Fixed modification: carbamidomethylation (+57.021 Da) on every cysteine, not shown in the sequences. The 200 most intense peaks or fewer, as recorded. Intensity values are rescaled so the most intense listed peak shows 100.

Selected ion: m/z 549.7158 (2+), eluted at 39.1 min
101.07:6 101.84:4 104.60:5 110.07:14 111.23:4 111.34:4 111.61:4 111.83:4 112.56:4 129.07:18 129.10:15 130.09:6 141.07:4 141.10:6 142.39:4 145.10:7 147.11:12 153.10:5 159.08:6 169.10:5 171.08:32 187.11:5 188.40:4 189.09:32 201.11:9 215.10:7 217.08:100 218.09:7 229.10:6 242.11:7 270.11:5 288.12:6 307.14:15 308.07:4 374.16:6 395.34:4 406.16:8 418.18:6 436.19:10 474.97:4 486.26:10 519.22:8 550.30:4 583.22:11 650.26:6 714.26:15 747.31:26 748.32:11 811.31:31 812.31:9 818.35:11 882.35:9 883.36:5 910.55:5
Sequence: TDAPMM[+15.9949]ECK (confidence 95%)
PTMs: oxidation on M6
Calculated mass: 1097.4192 Da
Mass error: -1.9 ppm
Share of listed intensity explained: 69%
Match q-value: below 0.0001
Taxon: Bordetella bronchiseptica
Observed mass: 1097.417 Da
Residues the ladder does not order: T1-D2
Explained peaks: y1 +K at 147.11, y2 +C at 307.14, y3 +E at 436.19, y4 +M[+15.9949] at 583.22, y5 +M at 714.26, y6 +P at 811.31, y6^2+ at 406.16, y7 +A at 882.35, b2 +TD at 217.08, b3 +A at 288.12, y1-18 at 129.10, y1-17 at 130.09, y3-18 at 418.18, y4-64 at 519.22, y5-64 at 650.26, y6-64 at 747.31, y6-64^2+ at 374.16, y7-64 at 818.35, b3-18 at 270.11, a2 at 189.09, int(AP-28) at 141.10, int(AP) at 169.10, int(PM-28) at 201.11, int(PM) at 229.10, b2 13C at 218.09, y6-64 13C at 748.32, y6 13C at 812.31, y7 13C at 883.36

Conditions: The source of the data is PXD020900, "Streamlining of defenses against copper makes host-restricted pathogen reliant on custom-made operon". The sample was sourced from Bordetella bronchiseptica. Conditions of this sample: material: cells; medium: Stainer-Scholte medium. For digestion, trypsin was used. Measured on Q Exactive.